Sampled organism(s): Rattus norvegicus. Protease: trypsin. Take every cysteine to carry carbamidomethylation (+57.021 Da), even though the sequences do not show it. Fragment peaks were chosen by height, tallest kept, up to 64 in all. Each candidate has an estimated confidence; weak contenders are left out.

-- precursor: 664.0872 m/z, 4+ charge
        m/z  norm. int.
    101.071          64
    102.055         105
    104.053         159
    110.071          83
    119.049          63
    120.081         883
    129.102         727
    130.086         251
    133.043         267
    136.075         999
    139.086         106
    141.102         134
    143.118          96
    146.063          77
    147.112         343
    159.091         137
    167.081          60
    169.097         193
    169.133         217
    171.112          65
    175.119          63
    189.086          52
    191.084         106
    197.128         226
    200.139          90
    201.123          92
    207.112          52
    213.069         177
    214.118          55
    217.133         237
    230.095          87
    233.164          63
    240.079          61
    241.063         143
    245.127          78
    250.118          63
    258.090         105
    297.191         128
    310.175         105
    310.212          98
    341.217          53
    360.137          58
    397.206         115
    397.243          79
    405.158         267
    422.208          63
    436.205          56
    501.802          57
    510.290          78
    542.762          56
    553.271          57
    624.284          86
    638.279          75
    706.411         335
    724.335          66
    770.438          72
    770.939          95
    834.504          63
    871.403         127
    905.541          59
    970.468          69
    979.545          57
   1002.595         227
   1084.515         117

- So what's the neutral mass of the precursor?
  2652.320 Da, where the mass equals 4 times (m/z − 1.00728).

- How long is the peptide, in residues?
  23 residues in total.

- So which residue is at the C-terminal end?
  That is lysine (K).

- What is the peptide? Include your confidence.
  * CPFPSRPDNGFVNYPAKPVLSYK [99%]

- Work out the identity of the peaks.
  120.081 imm(F), 129.102 y1-H2O, 130.086 y1-NH3, 133.043 a1, 136.075 imm(Y), 141.102 internal PA-CO, 147.112 y1, 169.097 internal PA, 169.133 internal PV-CO, 197.128 internal PV, 200.139 internal AK, 201.123 internal LS, 214.118 internal VN, 217.133 internal PF-CO, 230.095 a2, 240.079 b2-H2O, 245.127 internal PF, 258.090 b2, 297.191 internal PAK, 310.175 y2, 310.212 internal PVL, 397.206 y3, 397.243 internal PVLS, 405.158 b3, 501.802 y9++, 510.290 y4, 553.271 internal PSRPD, 638.279 b11++, 706.411 y6, 834.504 y7, 905.541 y8, 1002.595 y9

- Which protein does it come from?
  Beta-2-glycoprotein 1 (Apoh, P26644), residues 157 to 179.